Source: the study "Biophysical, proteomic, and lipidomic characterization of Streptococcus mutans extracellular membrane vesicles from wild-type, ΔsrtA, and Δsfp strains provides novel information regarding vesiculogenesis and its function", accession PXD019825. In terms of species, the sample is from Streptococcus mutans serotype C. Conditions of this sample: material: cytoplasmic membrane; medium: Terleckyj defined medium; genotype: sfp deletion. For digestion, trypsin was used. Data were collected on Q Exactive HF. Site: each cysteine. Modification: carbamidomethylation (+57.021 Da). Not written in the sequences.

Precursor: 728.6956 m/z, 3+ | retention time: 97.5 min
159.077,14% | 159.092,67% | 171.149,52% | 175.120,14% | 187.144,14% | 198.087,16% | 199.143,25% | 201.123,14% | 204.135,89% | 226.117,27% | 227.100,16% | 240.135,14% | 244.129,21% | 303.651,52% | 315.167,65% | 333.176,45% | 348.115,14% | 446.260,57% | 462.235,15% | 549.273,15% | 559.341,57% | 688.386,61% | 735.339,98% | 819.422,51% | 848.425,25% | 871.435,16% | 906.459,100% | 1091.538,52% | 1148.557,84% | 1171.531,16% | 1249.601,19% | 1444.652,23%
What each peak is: [(204.135, "y2 +GK"), (333.176, "y3 +E"), (446.260, "y4 +L"), (559.341, "y5 +L"), (688.386, "y6 +E"), (819.422, "y7 +M"), (906.459, "y8 +S"), (1091.538, "y11 +GGA"), (1148.557, "y12 +G"), (1249.601, "y13 +T"), (315.167, "b3 +ADK"), (462.235, "b4 +F"), (549.273, "b5 +S"), (735.339, "b6 +W"), (848.425, "b7 +I"), (159.077, "a2"), (201.123, "internal IS"), (244.129, "internal DK"), (159.092, "imm. W")]
Proposed peptides:
- ADKFSWISTGGGASMELLEGK (near certain)
Modifications: none
Calculated monoisotopic mass: 2183.0569 Da
Precursor error: +3.7 ppm
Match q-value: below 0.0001
Protein match: Phosphoglycerate kinase (pgk, Q8DVV2)
Position in protein: 367-387
Protein's organism: Streptococcus mutans